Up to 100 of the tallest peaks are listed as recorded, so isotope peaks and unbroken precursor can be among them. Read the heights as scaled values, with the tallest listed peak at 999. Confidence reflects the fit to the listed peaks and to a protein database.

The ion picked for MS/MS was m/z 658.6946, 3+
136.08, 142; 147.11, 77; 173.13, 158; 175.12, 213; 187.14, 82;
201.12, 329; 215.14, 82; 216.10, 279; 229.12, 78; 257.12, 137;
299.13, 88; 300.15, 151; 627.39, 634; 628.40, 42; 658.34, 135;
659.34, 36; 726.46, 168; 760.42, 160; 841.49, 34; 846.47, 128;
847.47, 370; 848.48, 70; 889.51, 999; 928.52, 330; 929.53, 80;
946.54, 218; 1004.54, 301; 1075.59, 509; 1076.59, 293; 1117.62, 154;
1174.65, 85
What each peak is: y_1 (147.11) | y_6 (627.39) | y_7 (726.46) | y_8 (841.49) | y_9 (928.52) | y_10 (1075.59) | y_11 (1174.65) | b_2 (216.10) | y_2-NH3 (201.12) | b_3-H2O (299.13) | internal DL (229.12) | internal LAD (300.15) | y_6 M+1 (628.40) | y_9 M+1 (929.53) | y_10 M+1 (1076.59)
Best hit: TNTALADLVFSDVPGRVAK
Assignment confidence: 0.90
PTMs: none; Calculated monoisotopic mass: 1973.0582 Da; Error: +1.9 ppm; Share of listed intensity explained: 48%

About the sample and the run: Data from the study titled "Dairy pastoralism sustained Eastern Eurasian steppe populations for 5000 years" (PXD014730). Digest: trypsin. Instrument of acquisition: Q Exactive.